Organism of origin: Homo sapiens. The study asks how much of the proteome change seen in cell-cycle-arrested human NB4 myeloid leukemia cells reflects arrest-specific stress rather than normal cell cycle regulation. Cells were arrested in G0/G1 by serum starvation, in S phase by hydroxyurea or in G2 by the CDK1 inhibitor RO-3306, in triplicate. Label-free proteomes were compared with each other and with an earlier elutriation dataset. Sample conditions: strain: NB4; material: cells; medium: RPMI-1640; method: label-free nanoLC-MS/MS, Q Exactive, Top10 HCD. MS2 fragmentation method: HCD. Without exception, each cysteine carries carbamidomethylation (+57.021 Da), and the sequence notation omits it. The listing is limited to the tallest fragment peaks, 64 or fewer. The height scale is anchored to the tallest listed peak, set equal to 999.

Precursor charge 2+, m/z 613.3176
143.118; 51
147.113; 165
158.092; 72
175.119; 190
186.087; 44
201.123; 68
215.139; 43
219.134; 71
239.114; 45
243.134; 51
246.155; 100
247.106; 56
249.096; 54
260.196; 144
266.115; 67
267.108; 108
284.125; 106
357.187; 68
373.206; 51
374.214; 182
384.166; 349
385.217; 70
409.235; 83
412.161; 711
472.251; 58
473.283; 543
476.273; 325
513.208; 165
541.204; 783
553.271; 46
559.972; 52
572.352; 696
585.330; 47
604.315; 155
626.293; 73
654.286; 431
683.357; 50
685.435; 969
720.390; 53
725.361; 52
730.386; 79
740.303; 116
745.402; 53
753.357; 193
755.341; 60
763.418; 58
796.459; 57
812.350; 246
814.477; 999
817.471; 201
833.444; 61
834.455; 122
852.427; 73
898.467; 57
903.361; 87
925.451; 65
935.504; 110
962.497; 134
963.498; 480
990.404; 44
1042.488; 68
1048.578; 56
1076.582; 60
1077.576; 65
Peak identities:
814.477  y7
685.435  y6
541.204  b4
412.161  b3
572.352  y5
473.283  y4
654.286  b5
384.166  a3
476.273  y8^2
753.357  b6
175.119  y1
374.214  y3
513.208  a4
604.315  precursor-18^2
267.108  internal-HE
246.155  y2
626.293  a5
852.427  b7
158.092  y1-17
357.187  y3-17
247.106  a2
249.096  internal-HE-18
725.361  a6
243.134  internal-EL
239.114  internal-HE-28
215.139  internal-EL-28
Best match: (pyro)-QYHELVVQAR
Estimated confidence: 0.99
Error: -3.6 ppm
Bond coverage: 8 of 9
Species: Homo sapiens
Measured neutral mass: 1224.621 Da